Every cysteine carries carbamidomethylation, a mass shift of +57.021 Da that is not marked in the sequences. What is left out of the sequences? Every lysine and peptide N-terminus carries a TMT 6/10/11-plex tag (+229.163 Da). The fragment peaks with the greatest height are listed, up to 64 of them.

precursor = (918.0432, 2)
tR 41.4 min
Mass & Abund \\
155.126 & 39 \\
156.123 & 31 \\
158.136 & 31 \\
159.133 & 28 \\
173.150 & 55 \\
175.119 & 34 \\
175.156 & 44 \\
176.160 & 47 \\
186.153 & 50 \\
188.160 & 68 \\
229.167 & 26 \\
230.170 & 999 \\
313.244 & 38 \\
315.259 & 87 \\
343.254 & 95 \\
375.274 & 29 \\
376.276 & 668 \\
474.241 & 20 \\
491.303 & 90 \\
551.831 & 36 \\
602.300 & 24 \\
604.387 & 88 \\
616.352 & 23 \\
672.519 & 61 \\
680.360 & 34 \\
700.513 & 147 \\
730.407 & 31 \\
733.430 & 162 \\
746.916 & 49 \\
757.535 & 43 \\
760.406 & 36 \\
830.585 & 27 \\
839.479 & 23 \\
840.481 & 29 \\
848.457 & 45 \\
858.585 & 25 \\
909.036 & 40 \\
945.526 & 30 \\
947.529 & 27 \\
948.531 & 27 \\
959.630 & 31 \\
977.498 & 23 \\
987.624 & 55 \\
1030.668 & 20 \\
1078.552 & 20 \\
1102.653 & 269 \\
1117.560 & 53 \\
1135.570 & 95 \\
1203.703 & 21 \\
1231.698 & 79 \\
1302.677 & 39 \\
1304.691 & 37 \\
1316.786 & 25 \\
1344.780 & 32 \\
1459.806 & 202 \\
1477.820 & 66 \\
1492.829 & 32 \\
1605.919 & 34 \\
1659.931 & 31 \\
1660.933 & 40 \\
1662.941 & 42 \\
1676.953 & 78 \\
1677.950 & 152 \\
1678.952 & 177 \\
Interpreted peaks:
cleaved tag	230.170
y1	376.276
b6	1102.653
b9	1459.806
y4	733.430
b2	700.513
b1	343.254
y8	1135.570
y2	491.303
y3	604.387
a1	315.259
b7	1231.698
a2	672.519
b5	987.624
y8-H2O	1117.560
y9²⁺	746.916
y5	848.457
b3	757.535
parent-H2O²⁺	909.036
b6²⁺	551.831
b8	1344.780
y9	1492.829
a5	959.630
b9²⁺	730.407
a4	830.585
a8	1316.786
b4	858.585
b7²⁺	616.352
y6	977.498
a7	1203.703
y7	1078.552
Putative peptide: LKGTEDELDK (99%)
Mods: only the fixed ones
Molecular formula: C72[13C]12H142N15[15N]3O26
Monoisotopic mass: 1834.0656 Da
Mass error: +3.4 ppm
Intensity explained: 71%
Cleavages seen: 9 of 9
Order not fixed by the main ion series: none

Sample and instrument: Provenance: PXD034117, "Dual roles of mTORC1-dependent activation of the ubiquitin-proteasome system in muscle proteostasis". In terms of species, the sample is from Mus musculus. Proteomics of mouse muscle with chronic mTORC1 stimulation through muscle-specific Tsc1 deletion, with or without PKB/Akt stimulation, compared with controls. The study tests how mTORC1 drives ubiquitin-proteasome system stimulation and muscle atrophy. Sample details: material: skeletal muscle. Enzyme: trypsin. What were the spectra measured on? Q Exactive HF.